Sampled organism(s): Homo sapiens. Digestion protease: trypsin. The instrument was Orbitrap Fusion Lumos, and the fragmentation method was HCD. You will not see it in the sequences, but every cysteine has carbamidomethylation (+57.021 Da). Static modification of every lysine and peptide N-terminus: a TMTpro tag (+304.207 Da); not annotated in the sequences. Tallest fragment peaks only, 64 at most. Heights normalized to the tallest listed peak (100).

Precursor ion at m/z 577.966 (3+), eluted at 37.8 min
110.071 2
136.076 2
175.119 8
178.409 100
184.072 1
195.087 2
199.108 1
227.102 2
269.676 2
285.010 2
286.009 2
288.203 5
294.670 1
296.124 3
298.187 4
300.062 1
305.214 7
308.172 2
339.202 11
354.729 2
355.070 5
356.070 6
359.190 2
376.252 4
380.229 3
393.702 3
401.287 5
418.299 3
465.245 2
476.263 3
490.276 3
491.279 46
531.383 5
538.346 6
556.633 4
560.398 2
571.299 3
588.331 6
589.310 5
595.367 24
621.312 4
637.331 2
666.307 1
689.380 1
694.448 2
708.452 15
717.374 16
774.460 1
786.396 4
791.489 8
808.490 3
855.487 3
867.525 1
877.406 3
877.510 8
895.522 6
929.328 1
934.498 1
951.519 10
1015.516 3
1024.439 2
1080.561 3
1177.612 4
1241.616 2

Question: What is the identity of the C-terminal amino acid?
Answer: R (arginine).

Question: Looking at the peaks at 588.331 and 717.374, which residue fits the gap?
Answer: Taking the difference yields 129.043, in agreement with glutamate (E), residue mass 129.043.

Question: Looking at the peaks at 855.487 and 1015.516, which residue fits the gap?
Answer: A gap of 160.029 fits cysteine (C) with carbamidomethylation, residue mass 160.031.

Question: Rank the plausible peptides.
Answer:
1) ADPECM(ox)LGHLLR - 0.99

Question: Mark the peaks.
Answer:
immonium H 110.071
y1 175.119
int. GH 195.087
int. PE-CO 199.108
int. PE 227.102
y4(2+) 269.676
y2 288.203
y5(2+) 298.187
cleaved tag 305.214
int. LGH 308.172
y6(2+) 354.729
b1 376.252
y3 401.287
b2 491.279
y4 538.346
parent-CH4SO(3+) 556.633
b3 588.331
y10-CH4SO(2+) 589.310
y5 595.367
y10(2+) 621.312
b9(2+) 666.307
a4 689.380
y6 708.452
b4 717.374
y7-CH4SO 791.489
y7 855.487
b5 877.406
y8-CH4SO 951.519
y8 1015.516
b6 1024.439
y9-CH4SO 1080.561
y10-CH4SO 1177.612
y10 1241.616

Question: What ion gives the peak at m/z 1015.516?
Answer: The peak at m/z 1015.516 is y8: the last 8 residues (CMLGHLLR), charge 1+.

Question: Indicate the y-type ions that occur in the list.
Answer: y1, y2, y3, y4, y5, y6, y7, y8 and y10.

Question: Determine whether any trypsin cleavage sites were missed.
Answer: None.